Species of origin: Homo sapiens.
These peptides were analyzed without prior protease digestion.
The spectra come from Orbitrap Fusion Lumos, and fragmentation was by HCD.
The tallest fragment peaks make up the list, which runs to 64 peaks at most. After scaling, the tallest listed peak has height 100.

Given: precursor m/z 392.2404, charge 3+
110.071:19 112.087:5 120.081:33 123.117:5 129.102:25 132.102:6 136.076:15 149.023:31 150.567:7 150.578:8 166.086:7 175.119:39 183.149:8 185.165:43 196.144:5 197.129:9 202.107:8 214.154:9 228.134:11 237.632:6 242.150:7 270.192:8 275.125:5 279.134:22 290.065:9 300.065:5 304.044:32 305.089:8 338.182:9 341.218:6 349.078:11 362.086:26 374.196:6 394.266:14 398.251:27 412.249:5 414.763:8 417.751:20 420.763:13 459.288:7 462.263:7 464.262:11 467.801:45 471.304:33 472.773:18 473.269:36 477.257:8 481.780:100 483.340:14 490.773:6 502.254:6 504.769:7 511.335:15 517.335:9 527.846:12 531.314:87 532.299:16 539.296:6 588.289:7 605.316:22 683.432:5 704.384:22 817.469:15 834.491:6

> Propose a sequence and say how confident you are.
IVQLVQRYR
Assignment confidence: very strong, 99%

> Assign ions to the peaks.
{"112.087": "immonium R-NH3", "136.076": "immonium Y", "175.119": "y_1", "185.165": "a_2", "214.154": "int. QL-CO", "228.134": "int. VQ", "242.150": "int. QL", "338.182": "y_2", "341.218": "b_3", "417.751": "y_6^2", "473.269": "y_7-NH3^2", "477.257": "y_3-NH3", "481.780": "y_7^2", "531.314": "y_8^2", "605.316": "y_4-NH3", "704.384": "y_5-NH3", "817.469": "y_6-NH3", "834.491": "y_6"}